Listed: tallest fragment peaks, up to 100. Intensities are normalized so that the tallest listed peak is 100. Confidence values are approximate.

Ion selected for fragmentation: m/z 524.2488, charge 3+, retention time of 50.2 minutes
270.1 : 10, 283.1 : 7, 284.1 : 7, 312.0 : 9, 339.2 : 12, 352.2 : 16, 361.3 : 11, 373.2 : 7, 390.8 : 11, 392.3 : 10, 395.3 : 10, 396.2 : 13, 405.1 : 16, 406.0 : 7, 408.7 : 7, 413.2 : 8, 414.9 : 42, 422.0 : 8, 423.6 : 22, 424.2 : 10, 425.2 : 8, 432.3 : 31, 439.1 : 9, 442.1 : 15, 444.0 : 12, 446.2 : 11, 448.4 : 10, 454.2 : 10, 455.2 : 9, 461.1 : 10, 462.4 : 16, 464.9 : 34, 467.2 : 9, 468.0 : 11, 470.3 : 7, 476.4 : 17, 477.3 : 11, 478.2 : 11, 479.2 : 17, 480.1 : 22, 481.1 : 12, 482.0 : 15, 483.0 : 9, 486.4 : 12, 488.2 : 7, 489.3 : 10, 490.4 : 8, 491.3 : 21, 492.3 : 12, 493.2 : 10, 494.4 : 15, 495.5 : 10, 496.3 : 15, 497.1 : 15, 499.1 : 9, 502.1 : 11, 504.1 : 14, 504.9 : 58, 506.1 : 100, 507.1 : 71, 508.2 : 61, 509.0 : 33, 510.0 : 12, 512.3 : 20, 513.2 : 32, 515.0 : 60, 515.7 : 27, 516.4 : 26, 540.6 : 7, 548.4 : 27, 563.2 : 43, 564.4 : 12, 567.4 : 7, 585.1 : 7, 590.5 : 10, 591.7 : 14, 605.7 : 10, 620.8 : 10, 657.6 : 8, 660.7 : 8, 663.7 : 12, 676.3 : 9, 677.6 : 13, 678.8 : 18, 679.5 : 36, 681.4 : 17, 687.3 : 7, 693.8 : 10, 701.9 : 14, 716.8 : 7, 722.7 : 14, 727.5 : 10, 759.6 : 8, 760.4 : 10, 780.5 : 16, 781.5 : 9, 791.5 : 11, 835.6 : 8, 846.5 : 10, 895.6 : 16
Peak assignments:
| m/z | ion |
|---|---|
| 361.3 | y3 +ADR |
| 476.4 | y4 +D |
| 563.2 | y5 +S |
| 791.5 | y7 +DI |
| 352.2 | b3 +DHV |
| 681.4 | b6 +SEI |
| 780.5 | b7 +V |
| 390.8 | b7 2+ |
| 895.6 | b8 +D |
| 448.4 | b8 2+ |
| 504.9 | b9 2+ +I |
| 548.4 | b10 2+ +S |
| 564.4 | y5 iso1 |
| 781.5 | b7 iso1 |
Proposed peptides:
1. DHVSEIVDISDADR: very strong, 99%
Modified residues: none
Monoisotopic mass: 1569.7271 Da
Cleavages seen: 7 of 13
Organism: Butyrivibrio fibrisolvens
Observed mass: 1569.725 Da
Stretches of unproven order: D1-V3, S4-I6, A12-R14

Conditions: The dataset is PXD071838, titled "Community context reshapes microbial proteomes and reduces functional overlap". The digestion used trypsin. Fragmented using CID. Fragments were measured at unit resolution, so match them within 0.5 m/z.